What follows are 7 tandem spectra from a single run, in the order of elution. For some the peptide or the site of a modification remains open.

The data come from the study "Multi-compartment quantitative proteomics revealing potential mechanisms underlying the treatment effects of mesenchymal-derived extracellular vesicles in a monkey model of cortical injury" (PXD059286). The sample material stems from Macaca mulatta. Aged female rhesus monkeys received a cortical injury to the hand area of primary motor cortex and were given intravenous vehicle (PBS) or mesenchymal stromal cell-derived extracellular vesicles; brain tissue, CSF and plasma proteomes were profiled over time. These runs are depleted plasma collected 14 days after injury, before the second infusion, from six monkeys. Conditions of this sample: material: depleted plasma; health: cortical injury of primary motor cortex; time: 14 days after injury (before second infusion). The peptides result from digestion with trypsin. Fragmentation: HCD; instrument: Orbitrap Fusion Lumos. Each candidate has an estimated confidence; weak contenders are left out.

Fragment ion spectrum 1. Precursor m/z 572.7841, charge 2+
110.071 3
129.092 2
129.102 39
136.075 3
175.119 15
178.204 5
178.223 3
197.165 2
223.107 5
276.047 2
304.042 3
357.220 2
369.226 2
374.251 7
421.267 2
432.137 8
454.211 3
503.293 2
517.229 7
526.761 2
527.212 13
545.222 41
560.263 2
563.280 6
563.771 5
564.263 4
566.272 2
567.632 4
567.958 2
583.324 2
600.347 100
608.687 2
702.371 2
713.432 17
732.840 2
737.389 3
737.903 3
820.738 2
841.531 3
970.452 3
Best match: C(pyrocam)C(cam)KLPEAKR, fairly high
Precursor error: +0.7 ppm; Cleavages seen: 6 of 8; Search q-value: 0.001; Order not fixed by the main ion series: C1-C2, A7-K8
Peaks accounted for: 175.12 y1, 374.25 y3, 503.29 y4, 600.35 y5, 713.43 y6, 357.22 y6++, 841.53 y7, 421.27 y7++, 304.04 b2, 432.14 b3, 545.22 b4, 970.45 b8, 583.32 y5-NH3, 527.21 b4-H2O, 276.05 a2, 517.23 a4

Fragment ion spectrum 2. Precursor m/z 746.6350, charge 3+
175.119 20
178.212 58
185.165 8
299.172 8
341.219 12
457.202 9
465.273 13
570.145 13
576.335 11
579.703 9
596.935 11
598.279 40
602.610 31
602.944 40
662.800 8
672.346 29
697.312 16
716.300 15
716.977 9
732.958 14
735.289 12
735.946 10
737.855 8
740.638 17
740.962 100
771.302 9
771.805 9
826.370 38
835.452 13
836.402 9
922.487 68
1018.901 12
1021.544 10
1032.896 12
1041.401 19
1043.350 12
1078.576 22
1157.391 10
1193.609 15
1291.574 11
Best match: C(pyrocam)C(cam)EHGMRENPMRFSC(cam)QR, low
Peaks accounted for: 175.12 y1, 697.31 y5, 598.28 y9++, 662.80 y10++, 602.61 y14+++, 570.15 b4, 1043.35 b8, 1157.39 b9, 771.30 b12++, 826.37 y13-NH3++, 740.64 prec-H2O+++, 740.96 prec-NH3+++, 602.94 y14+++ iso1, 771.81 b12++ iso1

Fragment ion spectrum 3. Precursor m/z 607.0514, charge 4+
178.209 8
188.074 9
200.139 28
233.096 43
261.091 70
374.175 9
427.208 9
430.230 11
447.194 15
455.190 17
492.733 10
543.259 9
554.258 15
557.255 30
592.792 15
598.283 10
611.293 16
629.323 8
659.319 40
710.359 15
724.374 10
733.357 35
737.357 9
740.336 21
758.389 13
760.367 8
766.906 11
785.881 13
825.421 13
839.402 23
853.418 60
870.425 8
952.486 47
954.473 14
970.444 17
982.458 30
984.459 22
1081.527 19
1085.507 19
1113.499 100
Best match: NILDRQDPPSVVVTSHQAPGEK with a calcium ion in place of two protons (+37.947 Da); the site is not settled, low
Peaks accounted for: 430.23 y4, 629.32 y6, 853.42 y8, 427.21 y8++, 954.47 y9, 766.91 y15++, 733.36 y20+++, 447.19 b7++, 760.37 b21+++, 758.39 y15-NH3++, 200.14 a2

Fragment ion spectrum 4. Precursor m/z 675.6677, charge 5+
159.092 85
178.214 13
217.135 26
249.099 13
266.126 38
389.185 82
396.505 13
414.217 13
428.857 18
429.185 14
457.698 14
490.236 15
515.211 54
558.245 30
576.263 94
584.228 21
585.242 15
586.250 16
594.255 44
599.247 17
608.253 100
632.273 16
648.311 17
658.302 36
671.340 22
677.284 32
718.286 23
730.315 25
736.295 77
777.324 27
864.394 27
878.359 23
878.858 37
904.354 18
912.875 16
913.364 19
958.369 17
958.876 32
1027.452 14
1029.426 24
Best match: HQSAC(cam)KDSDWPFC(cam)SDED(-h2o)WNYKC(cam)PSGC(cam)R, very low; alternatively HQSAC(cam)KDSDWPFC(cam)SDE(-h2o)DWNYKC(cam)PSGC(cam)R, very low
Peaks accounted for (top candidate): 576.26 y5, 736.30 y6, 864.39 y7, 1027.45 y8, 777.32 y12++, 878.36 y14++, 958.37 y15++, 266.13 b2, 584.23 b5, 457.70 b8++, 1029.43 b9, 515.21 b9++, 608.25 b10++, 730.32 b12++, 558.25 y5-H2O, 718.29 y6-H2O, 249.10 b2-NH3, 599.25 b10-H2O++, 159.09 imm. W, 878.86 y14++ iso1, 958.88 y15++ iso1

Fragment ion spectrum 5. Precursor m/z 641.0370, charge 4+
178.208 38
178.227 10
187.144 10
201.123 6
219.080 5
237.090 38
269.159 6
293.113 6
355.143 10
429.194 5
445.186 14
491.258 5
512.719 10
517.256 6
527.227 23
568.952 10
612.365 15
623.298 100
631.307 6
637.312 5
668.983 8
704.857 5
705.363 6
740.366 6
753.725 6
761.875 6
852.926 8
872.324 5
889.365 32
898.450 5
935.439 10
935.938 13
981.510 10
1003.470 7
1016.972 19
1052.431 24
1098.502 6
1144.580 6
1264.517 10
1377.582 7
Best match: C(cam)SLRPC(cam)DYPDIKHGGLYYESM, fairly high
Precursor error: +0.2 ppm; Cleavages seen: 9 of 20; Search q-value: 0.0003; Order not fixed by the main ion series: C1-R4, P5-D7, P9-D10, K12-L16, S20-M21
Peaks accounted for: 237.09 y2, 517.26 b4, 889.37 b7, 445.19 b7++, 1052.43 b8, 1264.52 b10, 1377.58 b11, 935.44 b16++, 1016.97 b17++, 1098.50 b18++, 219.08 y2-H2O, 935.94 b16++ iso1

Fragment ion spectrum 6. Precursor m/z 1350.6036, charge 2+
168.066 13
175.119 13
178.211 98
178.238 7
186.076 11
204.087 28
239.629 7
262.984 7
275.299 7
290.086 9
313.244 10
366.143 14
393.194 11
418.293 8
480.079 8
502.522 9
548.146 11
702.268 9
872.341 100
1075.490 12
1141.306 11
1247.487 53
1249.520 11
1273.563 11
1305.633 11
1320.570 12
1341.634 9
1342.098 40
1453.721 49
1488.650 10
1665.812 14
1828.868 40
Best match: C(pyrocam)SLRPC(cam)DYPDIKHGGLYYESMR, very low
Peaks accounted for: 175.12 y1, 393.19 y3, 1075.49 y9, 1453.72 y12, 1665.81 y14, 1828.87 y15, 872.34 b7, 1247.49 b10, 1488.65 b12, 1342.10 prec-NH3++

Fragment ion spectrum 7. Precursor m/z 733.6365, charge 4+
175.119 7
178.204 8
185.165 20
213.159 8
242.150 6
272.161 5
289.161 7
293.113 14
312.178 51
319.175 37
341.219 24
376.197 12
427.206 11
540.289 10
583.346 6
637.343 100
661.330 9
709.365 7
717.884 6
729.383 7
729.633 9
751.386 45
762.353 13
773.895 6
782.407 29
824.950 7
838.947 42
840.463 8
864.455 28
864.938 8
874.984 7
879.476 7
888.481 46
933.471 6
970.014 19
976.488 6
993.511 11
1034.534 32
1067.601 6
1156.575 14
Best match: VLQIEKEGAVHTEELVYELNPLDHR, medium
Peaks accounted for: 175.12 y1, 312.18 y2, 427.21 y3, 540.29 y4, 637.34 y5, 319.18 y5++, 751.39 y6, 376.20 y6++, 993.51 y8, 1156.58 y9, 213.16 b2, 341.22 b3, 583.35 b5, 1067.60 b10, 717.88 b13++, 782.41 b14++, 838.95 b15++, 888.48 b16++, 970.01 b17++, 1034.53 b18++, 976.49 y8-NH3, 709.37 b13-NH3++, 773.90 b14-NH3++, 185.17 a2, 729.38 prec-NH3++++, 242.15 LQ internal, 293.11 YE internal, 729.63 prec-NH3++++ iso1